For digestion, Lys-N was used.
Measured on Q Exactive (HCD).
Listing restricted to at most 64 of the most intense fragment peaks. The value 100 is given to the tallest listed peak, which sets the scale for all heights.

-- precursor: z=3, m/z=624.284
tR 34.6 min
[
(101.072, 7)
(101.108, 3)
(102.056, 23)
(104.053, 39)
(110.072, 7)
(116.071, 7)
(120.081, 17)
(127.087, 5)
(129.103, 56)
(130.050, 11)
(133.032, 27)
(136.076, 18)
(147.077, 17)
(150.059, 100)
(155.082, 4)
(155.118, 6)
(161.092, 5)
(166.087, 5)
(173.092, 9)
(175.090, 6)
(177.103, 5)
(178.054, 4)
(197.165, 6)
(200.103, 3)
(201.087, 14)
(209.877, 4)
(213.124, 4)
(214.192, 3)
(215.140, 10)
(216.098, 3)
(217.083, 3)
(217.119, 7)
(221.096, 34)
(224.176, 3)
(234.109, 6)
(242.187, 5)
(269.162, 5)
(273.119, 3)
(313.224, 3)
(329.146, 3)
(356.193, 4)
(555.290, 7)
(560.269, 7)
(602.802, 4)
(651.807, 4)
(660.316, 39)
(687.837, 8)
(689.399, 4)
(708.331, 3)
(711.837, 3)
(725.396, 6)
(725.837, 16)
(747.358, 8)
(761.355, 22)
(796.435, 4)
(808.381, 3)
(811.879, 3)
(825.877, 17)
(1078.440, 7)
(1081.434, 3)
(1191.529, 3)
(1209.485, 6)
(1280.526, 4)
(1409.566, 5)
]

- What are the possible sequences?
  KLAEQAERYDDMAEAM - 99%

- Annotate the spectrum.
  {"101.072": "imm Q", "101.108": "a1", "102.056": "imm E", "104.053": "imm M", "136.076": "imm Y", "150.059": "y1", "173.092": "internal-AE-CO", "200.103": "internal-QA", "201.087": "internal-AE", "213.124": "b4-NH3^2", "214.192": "a2", "221.096": "y2", "224.176": "b2-H2O", "242.187": "b2", "313.224": "b3", "329.146": "internal-AEQ", "602.802": "b10^2", "651.807": "b11-NH3^2", "660.316": "b11^2", "725.837": "b12^2", "761.355": "b13^2", "825.877": "b14^2"}

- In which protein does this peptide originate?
  14-3-3 domain-containing protein (BOX15_Mlig006670g2, A0A267FLW5), residues 23 to 38; it is shared, with other genes numbering 3.